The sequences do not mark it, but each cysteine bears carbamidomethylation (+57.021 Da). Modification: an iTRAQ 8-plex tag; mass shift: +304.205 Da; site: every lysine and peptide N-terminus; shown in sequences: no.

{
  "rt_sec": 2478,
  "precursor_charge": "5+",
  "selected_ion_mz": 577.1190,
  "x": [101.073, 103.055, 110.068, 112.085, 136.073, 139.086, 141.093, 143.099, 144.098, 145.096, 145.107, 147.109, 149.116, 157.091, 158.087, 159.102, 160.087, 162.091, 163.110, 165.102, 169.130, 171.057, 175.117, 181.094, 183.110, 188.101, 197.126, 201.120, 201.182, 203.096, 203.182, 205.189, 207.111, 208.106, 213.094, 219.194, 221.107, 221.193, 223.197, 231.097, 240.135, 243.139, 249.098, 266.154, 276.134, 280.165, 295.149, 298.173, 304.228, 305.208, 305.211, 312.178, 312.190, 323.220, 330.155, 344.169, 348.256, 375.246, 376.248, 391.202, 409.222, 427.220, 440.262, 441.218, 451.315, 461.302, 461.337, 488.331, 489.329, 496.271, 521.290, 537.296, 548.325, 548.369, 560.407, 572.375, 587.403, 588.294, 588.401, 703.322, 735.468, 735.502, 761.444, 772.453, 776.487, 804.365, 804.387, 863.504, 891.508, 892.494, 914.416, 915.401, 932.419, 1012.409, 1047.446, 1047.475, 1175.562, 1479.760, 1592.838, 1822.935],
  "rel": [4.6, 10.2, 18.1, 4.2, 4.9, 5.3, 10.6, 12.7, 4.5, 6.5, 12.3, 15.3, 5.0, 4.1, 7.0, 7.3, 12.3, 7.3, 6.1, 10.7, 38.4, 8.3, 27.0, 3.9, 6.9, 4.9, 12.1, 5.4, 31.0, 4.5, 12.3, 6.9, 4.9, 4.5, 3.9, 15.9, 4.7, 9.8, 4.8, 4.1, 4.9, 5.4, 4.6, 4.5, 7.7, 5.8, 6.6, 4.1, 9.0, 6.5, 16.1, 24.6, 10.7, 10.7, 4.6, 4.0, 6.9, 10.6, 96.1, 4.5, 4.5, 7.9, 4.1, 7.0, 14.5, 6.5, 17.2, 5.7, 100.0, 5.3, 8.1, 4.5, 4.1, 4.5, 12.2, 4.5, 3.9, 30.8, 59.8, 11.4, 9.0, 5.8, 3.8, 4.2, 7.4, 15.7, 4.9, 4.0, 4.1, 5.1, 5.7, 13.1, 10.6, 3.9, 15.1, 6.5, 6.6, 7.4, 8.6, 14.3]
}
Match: ALVFQPVTELKDQTDFEHR (99%)
Modified residues: only the fixed ones
Calculated mass: 2880.5595 Da
Precursor mass error: -0.3 ppm
Source protein: ATP-dependent 6-phosphofructokinase, muscle type (Pfkm, P47857)
Taxon: Mus musculus
Stretches of unproven order: Q5-V7, T8-E9
Identified fragments:
- 489.329: b2+
- 376.248: b1+
- 588.401: b3+
- 588.294: y4+
- 175.117: y1+
- 312.178: y2+
- 110.068: imm H
- 461.337: a2+
- 305.211: cleaved tag
- 804.365: y6+
- 1047.446: y8+
- 1822.935: y12+
- 915.401: y7-NH3+
- 560.407: a3+
- 197.126: internal-PV
- 703.322: y5+
- 932.419: y7+
- 735.468: b4+
- 1592.838: y10+
- 427.220: internal-PVTE
- 276.134: internal-FQ
- 1479.760: y9+
- 441.218: y3+
- 348.256: a1+
- 295.149: y2-NH3+
- 280.165: internal-PVT-H2O
- 914.416: y7-H2O+
- 298.173: internal-PVT
- 231.097: internal-TE

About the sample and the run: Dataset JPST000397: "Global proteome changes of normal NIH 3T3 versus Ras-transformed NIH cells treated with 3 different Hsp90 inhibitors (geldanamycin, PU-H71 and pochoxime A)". Organism of origin: Mus musculus. Conditions of this sample: material: cultured fibroblast cells; time: 24 h treatment; medium: DMEM with 10% fetal bovine serum; mixed in run: normal NIH-3T3 and Ras-transformed NIH-3T3 cells treated with vehicle (DMSO), geldanamycin, PU-H71 or pochoxime A. Proteins were proteolysed with trypsin. Instrument used: TripleTOF 5600.